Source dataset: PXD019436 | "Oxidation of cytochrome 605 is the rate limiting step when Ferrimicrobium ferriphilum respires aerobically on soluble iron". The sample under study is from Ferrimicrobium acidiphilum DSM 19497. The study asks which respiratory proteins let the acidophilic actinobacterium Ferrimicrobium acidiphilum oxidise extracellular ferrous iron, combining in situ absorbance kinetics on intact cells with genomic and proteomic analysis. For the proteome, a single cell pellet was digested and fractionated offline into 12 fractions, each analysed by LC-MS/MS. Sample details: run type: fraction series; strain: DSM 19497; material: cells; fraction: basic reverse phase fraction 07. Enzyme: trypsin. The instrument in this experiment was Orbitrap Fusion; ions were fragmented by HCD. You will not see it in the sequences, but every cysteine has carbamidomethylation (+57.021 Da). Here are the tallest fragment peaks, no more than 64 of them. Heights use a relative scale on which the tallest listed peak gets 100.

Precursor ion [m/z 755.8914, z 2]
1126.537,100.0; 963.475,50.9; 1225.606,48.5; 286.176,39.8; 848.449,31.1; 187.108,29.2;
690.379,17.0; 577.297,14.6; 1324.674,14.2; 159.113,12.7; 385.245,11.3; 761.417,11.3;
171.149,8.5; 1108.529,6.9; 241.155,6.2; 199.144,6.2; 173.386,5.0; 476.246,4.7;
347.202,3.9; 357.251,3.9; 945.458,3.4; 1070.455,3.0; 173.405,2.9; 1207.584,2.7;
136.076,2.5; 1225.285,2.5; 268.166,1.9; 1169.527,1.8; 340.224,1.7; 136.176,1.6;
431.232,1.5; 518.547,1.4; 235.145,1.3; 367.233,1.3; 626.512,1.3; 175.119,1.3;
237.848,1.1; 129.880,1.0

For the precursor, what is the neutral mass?
A neutral mass of 1509.768 Da follows from (m/z − 1.00728) × 2.

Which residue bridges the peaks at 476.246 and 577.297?
The peaks are 101.051 apart, matching threonine (T) with residue mass 101.048.

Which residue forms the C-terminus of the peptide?
Arginine [R].

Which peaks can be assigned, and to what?
175.119 is y1, 347.202 is y3, 476.246 is y4, 577.297 is y5, 690.379 is y6, 761.417 is y7, 848.449 is y8, 963.475 is y9, 1126.537 is y10, 1225.606 is y11, 1324.674 is y12, 187.108 is b2, 286.176 is b3, 385.245 is b4, 945.458 is y9-18, 1108.529 is y10-18, 268.166 is b3-18, 367.233 is b4-18, 159.113 is a2, 357.251 is a4, 171.149 is int. VV-28, 199.144 is int. VV, 136.076 is imm Y

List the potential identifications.
SVVVYDSALTETAR 99%

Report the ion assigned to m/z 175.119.
That's y1 at m/z 175.119, in other words the last residue (R), charge 1+.

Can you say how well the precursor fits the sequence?
We calculate m/z 755.8910, so the error is +0.5 ppm.